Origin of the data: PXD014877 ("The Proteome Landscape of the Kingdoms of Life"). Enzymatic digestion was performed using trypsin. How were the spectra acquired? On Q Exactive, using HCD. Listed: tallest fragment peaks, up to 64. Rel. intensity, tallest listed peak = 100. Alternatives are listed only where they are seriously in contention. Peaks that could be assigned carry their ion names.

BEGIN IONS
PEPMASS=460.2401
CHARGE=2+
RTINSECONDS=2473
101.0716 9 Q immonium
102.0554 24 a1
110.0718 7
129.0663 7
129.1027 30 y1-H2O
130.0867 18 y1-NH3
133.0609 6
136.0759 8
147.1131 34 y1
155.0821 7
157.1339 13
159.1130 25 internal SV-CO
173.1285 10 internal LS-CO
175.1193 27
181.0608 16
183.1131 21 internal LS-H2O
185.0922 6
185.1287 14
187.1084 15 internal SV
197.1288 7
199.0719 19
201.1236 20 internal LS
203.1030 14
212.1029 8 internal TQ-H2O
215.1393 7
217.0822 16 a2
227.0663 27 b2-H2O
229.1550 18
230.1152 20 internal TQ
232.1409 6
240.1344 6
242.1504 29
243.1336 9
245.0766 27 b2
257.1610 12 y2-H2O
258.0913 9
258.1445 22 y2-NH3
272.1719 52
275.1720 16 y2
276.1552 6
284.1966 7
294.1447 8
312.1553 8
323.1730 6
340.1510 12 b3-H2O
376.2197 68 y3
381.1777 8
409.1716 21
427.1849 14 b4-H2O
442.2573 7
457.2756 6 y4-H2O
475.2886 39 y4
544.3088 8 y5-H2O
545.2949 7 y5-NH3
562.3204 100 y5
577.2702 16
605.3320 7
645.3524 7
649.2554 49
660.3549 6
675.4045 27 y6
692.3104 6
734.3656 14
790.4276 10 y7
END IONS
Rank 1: EDLSVTQK (99%)
Elemental formula: C38H66N10O16; Calculated monoisotopic mass: 918.4658 Da; Precursor error: -0.2 ppm; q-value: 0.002; Protein: Golgin A3 (GOLGA3, A0A8V0ZGC2); Protein positions: 1352-1359; Neutral mass: 918.466 Da; Residues the ladder does not order: none